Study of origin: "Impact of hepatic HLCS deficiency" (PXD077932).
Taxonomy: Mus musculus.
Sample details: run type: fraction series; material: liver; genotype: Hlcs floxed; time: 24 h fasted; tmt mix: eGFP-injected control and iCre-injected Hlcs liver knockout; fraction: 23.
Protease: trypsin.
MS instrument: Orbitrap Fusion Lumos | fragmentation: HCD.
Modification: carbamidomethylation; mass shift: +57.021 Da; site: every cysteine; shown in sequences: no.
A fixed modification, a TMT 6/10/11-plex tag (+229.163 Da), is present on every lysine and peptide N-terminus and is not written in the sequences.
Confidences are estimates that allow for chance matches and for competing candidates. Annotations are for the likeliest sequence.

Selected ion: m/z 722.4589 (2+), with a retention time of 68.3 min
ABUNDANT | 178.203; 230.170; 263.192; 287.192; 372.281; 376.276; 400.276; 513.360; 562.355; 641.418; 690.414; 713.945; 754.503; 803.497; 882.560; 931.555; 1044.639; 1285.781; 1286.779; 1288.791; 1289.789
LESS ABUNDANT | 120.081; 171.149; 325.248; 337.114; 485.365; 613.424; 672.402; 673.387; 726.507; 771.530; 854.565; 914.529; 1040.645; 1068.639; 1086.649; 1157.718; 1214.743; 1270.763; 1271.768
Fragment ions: cleaved tag at 230.17, b1 at 287.19, a2 at 372.28, y1 at 376.28, b2 at 400.28, a3 at 485.37, b3 at 513.36, y2 at 562.36, a4 at 613.42, b4 at 641.42, y3-H2O at 672.40, y3-NH3 at 673.39, y3 at 690.41, p-NH3++ at 713.95, a5 at 726.51, b5 at 754.50, y4 at 803.50, a6 at 854.57, b6 at 882.56, y5-NH3 at 914.53, y5 at 931.56, a7 at 1040.65, y6 at 1044.64, b7 at 1068.64, y7 at 1157.72
Putative IDs: {"GLLQLQWK": 0.99}
Elemental formula: C63[13C]8H116N14[15N]2O15
Explained intensity: 67%
Bond coverage: 7 of 7
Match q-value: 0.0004